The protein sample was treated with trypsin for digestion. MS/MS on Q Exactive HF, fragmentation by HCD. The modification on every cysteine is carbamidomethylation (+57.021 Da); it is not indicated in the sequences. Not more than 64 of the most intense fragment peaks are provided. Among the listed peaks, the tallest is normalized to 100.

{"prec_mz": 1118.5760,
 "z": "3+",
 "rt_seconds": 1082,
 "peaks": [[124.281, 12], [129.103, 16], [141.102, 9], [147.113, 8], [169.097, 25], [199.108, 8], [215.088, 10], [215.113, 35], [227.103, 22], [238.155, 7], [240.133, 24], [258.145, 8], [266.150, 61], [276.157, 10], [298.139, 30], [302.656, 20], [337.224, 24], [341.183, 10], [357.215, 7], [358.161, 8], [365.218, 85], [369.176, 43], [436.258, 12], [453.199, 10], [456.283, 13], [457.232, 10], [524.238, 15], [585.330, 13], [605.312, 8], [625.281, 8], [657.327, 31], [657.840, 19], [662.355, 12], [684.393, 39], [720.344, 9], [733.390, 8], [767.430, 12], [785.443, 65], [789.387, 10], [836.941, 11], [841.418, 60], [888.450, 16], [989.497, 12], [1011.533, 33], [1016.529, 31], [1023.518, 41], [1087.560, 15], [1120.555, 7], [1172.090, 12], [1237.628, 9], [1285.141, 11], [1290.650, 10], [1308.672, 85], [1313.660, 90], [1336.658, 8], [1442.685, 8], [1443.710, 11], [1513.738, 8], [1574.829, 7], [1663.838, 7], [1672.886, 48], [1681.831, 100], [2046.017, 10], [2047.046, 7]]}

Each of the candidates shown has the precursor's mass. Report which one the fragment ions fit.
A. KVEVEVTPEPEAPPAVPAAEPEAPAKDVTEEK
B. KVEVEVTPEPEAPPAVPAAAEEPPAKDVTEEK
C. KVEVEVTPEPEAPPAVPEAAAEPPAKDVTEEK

Answer: A (KVEVEVTPEPEAPPAVPAAEPEAPAKDVTEEK). Per candidate, the matched b and y ions number 26 for A, 23 for B and 23 for C.

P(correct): 0.99
Labelled peaks:
mz,ion
1681.831,y16
1313.660,y12
1308.672,b12
365.218,int(PPAV)
785.443,b7
266.150,int(APP)
841.418,y16 2+
1672.886,b16
369.176,int(PAAE)
1023.518,y20 2+
684.393,b6
1011.533,b9
657.327,y12 2+
1016.529,y9
298.139,int(PEA)
169.097,int(AP)
240.133,int(PAA)
227.103,int(PE)
129.103,y1-H2O
524.238,int(PEPEA)
1087.560,y10
456.283,b4
585.330,b5
1172.090,y23 2+
436.258,int(PAVPA)
767.430,b7-H2O
1285.141,y25 2+
836.941,b16 2+
276.157,y2
1290.650,b12-H2O
2046.017,y20
457.232,int(VEVE)
453.199,int(PEPE)
720.344,y6
1237.628,b11
141.102,int(AP-CO)
147.113,y1
1513.738,y14
199.108,int(TP)
258.145,y2-H2O
605.312,y5
1442.685,y13
358.161,int(EVE)
357.215,b3
1663.838,y16-H2O